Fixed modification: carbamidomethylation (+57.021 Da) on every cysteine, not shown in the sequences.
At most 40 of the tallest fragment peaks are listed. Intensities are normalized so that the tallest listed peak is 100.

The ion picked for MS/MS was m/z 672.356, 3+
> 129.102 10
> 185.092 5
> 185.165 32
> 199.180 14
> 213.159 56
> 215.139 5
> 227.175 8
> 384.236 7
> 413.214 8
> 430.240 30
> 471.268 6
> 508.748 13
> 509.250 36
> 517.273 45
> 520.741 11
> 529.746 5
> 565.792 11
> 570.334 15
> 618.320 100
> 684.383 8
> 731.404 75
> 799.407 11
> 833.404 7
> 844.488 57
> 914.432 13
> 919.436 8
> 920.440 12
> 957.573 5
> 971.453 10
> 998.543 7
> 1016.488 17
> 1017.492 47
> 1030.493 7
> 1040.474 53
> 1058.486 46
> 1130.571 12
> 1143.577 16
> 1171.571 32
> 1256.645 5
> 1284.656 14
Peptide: RNISVNDDGSILITSPTGR
Est. probability: 99%
Also possible: n/a
Modified residues: none
Bonds covered: 13 of 18
Measured neutral mass: 2014.046 Da
Fragment ions: 430.240: y_4, 517.273: y_5, 618.320: y_6, 731.404: y_7, 844.488: y_8, 957.573: y_9, 384.236: b_3, 471.268: b_4, 570.334: b_5, 684.383: b_6, 799.407: b_7, 914.432: b_8, 971.453: b_9, 1058.486: b_10, 529.746: b_10^2, 1171.571: b_11, 1284.656: b_12, 413.214: y_4-NH3, 1040.474: b_10-H2O, 520.741: b_10-H2O^2, 1030.493: a_10, 1143.577: a_11, 185.092: internal-SP, 199.180: internal-IL-CO, 215.139: internal-IT, 227.175: internal-IL

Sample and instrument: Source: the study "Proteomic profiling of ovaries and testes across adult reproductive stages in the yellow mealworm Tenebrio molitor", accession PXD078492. Sample origin: Tenebrio molitor. Protein digestion was performed with trypsin. Run on Q Exactive HF, fragmented with HCD.